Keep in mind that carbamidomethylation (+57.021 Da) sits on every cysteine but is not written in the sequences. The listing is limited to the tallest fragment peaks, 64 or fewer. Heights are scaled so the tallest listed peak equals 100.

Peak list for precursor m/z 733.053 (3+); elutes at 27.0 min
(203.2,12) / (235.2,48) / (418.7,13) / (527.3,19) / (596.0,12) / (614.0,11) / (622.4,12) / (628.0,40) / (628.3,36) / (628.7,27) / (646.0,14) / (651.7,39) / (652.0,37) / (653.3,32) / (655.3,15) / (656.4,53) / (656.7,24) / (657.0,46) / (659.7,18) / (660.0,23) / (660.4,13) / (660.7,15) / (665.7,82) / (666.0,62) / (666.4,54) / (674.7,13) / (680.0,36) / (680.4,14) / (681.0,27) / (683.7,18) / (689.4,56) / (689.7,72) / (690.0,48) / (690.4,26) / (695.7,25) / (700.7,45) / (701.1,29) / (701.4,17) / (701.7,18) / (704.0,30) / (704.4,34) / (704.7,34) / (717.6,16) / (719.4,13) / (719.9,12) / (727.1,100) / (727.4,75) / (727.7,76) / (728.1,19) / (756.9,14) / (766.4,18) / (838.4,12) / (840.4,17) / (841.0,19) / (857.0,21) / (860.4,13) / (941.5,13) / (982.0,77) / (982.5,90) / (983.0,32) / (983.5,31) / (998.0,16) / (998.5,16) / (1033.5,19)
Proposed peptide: PHSYPALSAEQKKELSDIAL
Chance of being right: 99%
Mods: none; Elemental formula: C98H157N25O32; Share of listed intensity explained: 32%; Bond coverage: 11 of 19; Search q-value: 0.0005; Observed mass: 2196.137 Da; Order taken from the database: S3-Y4, P5-A6, S8-E10, Q11-K13, E14-L15, S16-D17
Marked peaks:
(203.2,12) "y2" / (235.2,48) "b2" / (418.7,13) "n/a" / (527.3,19) "b10++" / (596.0,12) "n/a" / (614.0,11) "n/a" / (622.4,12) "n/a" / (628.0,40) "n/a" / (628.3,36) "b17+++ or y11-H2O++" / (628.7,27) "n/a" / (646.0,14) "n/a" / (651.7,39) "n/a" / (652.0,37) "n/a" / (653.3,32) "b6" / (655.3,15) "b12++ or y18+++" / (656.4,53) "n/a" / (656.7,24) "n/a" / (657.0,46) "n/a" / (659.7,18) "n/a" / (660.0,23) "n/a" / (660.4,13) "n/a" / (660.7,15) "n/a" / (665.7,82) "n/a" / (666.0,62) "b18+++" / (666.4,54) "n/a" / (674.7,13) "n/a" / (680.0,36) "n/a" / (680.4,14) "n/a" / (681.0,27) "n/a" / (683.7,18) "n/a" / (689.4,56) "n/a" / (689.7,72) "b19+++" / (690.0,48) "n/a" / (690.4,26) "n/a" / (695.7,25) "n/a" / (700.7,45) "y19+++" / (701.1,29) "n/a" / (701.4,17) "n/a" / (701.7,18) "n/a" / (704.0,30) "n/a" / (704.4,34) "n/a" / (704.7,34) "n/a" / (717.6,16) "n/a" / (719.4,13) "b13++" / (719.9,12) "n/a" / (727.1,100) "precursor-H2O+++" / (727.4,75) "n/a" / (727.7,76) "n/a" / (728.1,19) "n/a" / (756.9,14) "n/a" / (766.4,18) "b7" / (838.4,12) "n/a" / (840.4,17) "b15++" / (841.0,19) "n/a" / (857.0,21) "y16++" / (860.4,13) "n/a" / (941.5,13) "b17++" / (982.0,77) "n/a" / (982.5,90) "y18++" / (983.0,32) "n/a" / (983.5,31) "n/a" / (998.0,16) "b18++" / (998.5,16) "n/a" / (1033.5,19) "b19++"

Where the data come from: The biological source of the sample is Homo sapiens. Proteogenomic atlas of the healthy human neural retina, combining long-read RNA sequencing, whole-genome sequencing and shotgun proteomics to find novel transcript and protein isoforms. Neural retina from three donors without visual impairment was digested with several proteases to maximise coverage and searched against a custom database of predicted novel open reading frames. Sample conditions: material: neural retina; clinical group: healthy (no visual impairment). Enzyme used for proteolysis: chymotrypsin. The measurements were made on timsTOF Pro 2. MS2 resolution: low (0.5 m/z tolerance).